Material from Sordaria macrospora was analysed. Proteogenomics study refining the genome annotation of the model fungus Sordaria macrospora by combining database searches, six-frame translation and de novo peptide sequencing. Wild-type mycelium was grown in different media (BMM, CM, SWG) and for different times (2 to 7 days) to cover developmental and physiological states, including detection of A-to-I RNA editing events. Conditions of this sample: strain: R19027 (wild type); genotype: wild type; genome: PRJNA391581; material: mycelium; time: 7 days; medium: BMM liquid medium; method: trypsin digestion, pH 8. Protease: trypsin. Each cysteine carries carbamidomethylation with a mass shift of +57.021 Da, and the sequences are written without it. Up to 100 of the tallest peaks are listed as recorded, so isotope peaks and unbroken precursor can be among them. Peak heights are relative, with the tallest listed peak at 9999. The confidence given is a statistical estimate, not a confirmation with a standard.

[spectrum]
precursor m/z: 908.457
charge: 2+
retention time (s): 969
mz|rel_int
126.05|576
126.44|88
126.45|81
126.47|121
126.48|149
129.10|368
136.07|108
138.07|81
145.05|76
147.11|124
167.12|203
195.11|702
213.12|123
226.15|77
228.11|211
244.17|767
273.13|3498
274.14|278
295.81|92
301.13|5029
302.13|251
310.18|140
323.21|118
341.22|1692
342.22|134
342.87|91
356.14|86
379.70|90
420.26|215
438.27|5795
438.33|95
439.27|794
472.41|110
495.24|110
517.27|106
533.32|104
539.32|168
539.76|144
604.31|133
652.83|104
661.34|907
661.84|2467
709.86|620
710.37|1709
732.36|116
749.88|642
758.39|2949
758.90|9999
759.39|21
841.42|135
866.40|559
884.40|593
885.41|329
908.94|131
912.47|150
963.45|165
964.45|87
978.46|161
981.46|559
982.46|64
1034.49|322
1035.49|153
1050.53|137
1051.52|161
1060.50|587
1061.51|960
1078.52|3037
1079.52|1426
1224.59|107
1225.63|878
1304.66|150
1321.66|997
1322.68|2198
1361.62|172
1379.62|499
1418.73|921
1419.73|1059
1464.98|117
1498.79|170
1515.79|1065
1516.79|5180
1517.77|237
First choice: HYPPPPQSAGSSATPPPK
Estimated probability: 0.99
Molecular formula: C82H122N22O25 | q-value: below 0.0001 | From protein: Altered inheritance of mitochondria protein 24, mitochondrial (SMACR_08357, A0A8S8ZPK5) | Residues: 49-66 | Protein's organism: Sordaria macrospora | Precursor neutral mass: 1814.899 Da
Peaks accounted for:
y1-H2O: 129.10
imm Y: 136.07
y1: 147.11
int PP-CO: 167.12
int PP: 195.11
y2-H2O: 226.15
y2: 244.17
a2: 273.13
a2 isotope: 274.14
b2: 301.13
b2 isotope: 302.13
y3-H2O: 323.21
y3: 341.22
y3 isotope: 342.22
y4-H2O: 420.26
y4: 438.27
y4 isotope: 439.27
b4: 495.24
y5: 539.32
y14-NH3^2: 652.83
y14^2: 661.34
y15^2: 709.86
y16-NH3^2: 749.88
y16^2: 758.39
y10: 912.47
y14-NH3: 1304.66
y14: 1321.66
b14-NH3: 1361.62
y15: 1418.73
y15 isotope: 1419.73
y16: 1515.79